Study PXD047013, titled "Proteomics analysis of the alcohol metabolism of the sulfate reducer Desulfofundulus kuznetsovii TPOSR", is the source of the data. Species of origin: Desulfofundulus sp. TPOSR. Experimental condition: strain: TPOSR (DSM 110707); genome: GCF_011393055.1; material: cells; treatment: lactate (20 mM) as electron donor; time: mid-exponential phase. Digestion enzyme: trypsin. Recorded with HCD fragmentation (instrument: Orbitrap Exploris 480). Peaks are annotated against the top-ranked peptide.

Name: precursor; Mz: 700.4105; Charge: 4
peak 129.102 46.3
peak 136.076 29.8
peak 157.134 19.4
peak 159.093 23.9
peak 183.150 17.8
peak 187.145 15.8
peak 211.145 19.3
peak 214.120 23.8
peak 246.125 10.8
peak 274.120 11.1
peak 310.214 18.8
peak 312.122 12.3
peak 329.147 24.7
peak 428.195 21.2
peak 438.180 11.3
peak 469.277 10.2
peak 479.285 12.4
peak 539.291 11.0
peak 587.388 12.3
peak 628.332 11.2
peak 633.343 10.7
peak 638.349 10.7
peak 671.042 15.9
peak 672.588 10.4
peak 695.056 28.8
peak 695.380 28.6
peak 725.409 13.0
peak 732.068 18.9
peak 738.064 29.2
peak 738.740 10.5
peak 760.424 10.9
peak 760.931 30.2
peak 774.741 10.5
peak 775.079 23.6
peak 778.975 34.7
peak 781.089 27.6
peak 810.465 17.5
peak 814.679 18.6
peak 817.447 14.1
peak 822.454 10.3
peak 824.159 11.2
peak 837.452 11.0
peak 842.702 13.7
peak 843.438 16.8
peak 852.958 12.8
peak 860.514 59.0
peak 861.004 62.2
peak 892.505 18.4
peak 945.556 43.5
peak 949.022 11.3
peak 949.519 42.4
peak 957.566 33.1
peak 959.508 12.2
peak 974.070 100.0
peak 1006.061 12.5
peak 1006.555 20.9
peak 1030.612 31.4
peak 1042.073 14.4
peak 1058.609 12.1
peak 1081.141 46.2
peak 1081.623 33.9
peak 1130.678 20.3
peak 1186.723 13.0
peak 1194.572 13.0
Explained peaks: 136.076 imm. Y; 214.120 b2; 310.214 PIV internal; 312.122 b3-NH3; 329.147 b3; 539.291 b5; 587.388 y5; 638.349 b6; 738.064 b21+++; 778.975 y14++; 817.447 y7; 824.159 y23+++; 860.514 y15++; 945.556 y17++; 974.070 y18++; 1030.612 y19++; 1058.609 y9; 1081.141 y20++; 1130.678 y21++; 1186.723 y10
Peptide: VNDPIVTIGGIYGTIVKIKDDTLVVR
Probability correct: 99%
Error: +6.3 ppm | Explained intensity: 40% | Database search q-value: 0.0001 | Protein match: Preprotein translocase subunit YajC (SAMN02745219_01929, A0A1M6H7J4) | Protein positions: 42-67 | Measured neutral mass: 2797.613 Da